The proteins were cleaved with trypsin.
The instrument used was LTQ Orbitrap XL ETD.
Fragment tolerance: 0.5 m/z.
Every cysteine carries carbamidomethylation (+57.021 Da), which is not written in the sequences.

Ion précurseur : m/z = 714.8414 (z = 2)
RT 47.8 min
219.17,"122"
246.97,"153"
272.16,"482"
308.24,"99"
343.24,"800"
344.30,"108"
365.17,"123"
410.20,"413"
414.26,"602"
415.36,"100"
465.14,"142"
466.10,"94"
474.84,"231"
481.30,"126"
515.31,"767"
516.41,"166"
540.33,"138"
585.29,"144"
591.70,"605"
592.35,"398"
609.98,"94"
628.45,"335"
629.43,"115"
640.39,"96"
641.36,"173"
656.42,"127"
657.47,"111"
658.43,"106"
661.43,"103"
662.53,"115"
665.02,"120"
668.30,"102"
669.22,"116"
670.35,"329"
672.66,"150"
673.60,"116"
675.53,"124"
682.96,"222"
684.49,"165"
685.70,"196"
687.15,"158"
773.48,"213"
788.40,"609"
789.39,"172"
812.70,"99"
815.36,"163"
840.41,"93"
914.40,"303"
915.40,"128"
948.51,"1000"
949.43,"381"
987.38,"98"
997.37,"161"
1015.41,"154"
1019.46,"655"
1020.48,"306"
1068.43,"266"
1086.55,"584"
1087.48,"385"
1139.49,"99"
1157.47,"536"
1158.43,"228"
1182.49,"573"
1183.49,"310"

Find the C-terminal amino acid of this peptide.
That is arginine (R).

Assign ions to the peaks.
- a2, 219.17
- y2, 272.16
- y3, 343.24
- b3, 410.20
- y4, 414.26
- y4 M+1, 415.36
- y8^2, 474.84
- b4, 481.30
- y5, 515.31
- y5 M+1, 516.41
- y10^2, 591.70
- y6, 628.45
- y6 M+1, 629.43
- b5, 641.36
- y7, 788.40
- y7 M+1, 789.39
- b7, 914.40
- b7 M+1, 915.40
- y8, 948.51
- y8 M+1, 949.43
- b8-H2O, 997.37
- b8, 1015.41
- y9, 1019.46
- y9 M+1, 1020.48
- b9-H2O, 1068.43
- b9, 1086.55
- b9 M+1, 1087.48
- b10-H2O, 1139.49
- b10, 1157.47
- b10 M+1, 1158.43
- y10, 1182.49
- y10 M+1, 1183.49

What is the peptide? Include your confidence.
1. VFYACCLTAAPR [99%]

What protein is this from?
Elongation factor 2 (TCDM_01229, V5DRS6), residues 716 to 727.

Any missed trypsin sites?
Missed cleavages: none.

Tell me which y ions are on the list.
y2, y3, y4, y5, y6, y7, y8, y9 and y10.